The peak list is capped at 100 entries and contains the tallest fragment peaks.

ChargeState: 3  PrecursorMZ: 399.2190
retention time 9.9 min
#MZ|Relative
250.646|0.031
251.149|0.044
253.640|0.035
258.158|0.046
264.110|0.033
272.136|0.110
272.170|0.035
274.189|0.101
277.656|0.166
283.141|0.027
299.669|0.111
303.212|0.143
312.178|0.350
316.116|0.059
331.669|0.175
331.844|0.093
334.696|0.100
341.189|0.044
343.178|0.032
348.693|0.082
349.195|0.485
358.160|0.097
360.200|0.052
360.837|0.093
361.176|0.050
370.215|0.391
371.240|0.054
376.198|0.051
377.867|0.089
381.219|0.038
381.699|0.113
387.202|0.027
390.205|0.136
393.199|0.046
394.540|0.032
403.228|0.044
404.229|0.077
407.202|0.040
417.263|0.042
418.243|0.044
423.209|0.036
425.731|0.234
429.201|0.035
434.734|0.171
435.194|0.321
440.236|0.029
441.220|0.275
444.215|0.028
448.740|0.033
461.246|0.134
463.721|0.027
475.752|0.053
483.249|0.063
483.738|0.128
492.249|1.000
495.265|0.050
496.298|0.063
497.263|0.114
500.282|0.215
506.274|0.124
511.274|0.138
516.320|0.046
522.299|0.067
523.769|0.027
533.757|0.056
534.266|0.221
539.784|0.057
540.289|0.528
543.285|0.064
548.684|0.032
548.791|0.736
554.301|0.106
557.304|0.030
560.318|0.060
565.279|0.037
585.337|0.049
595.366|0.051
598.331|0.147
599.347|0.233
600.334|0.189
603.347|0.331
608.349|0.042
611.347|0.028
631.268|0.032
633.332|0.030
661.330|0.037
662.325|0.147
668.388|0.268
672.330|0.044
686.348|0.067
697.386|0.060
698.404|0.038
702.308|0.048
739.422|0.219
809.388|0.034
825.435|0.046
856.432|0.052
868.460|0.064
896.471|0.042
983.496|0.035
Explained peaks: {"y2": 312.178, "y3": 441.220, "y4": 540.289, "y5": 668.388, "y5²⁺": 334.696, "y6": 739.422, "y6²⁺": 370.215, "y7": 868.460, "y7²⁺": 434.734, "y8": 983.496, "y8²⁺": 492.249, "y9²⁺": 548.791, "b9²⁺": 511.274, "y3-H2O": 423.209, "y7-H2O²⁺": 425.731, "y8-H2O²⁺": 483.249, "y8-NH3²⁺": 483.738, "y9-H2O²⁺": 539.784, "internal DEA": 316.116, "internal LDE": 358.160, "internal LDEA": 429.201}
Interpretation: VLDEAKVEHR [99%]
Backbone bonds with an ion: 9 of 9; Stretches of unproven order: none
Probable second peptide in the scan: RDYVPM(ox)DKR, 3+, precursor 399.20. Ions: b2 272.136, y2 303.212, y3 418.243, b4 534.266, y4 565.279, y5 662.325

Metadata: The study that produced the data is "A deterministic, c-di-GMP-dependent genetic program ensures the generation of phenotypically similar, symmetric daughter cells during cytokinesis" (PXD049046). The biological source of the sample is Myxococcus xanthus. Experimental condition: material: cells; treatment: biotin 100 µM and cephalexin 35 µg/ml; time: 4 h; medium: 1% CTT liquid medium; extract: streptavidin enrichment of biotinylated proteins, on-bead tryptic digest. Peptides were generated by digestion with trypsin. Mass spectrometer: Orbitrap Exploris 480. Fragmentation method: HCD.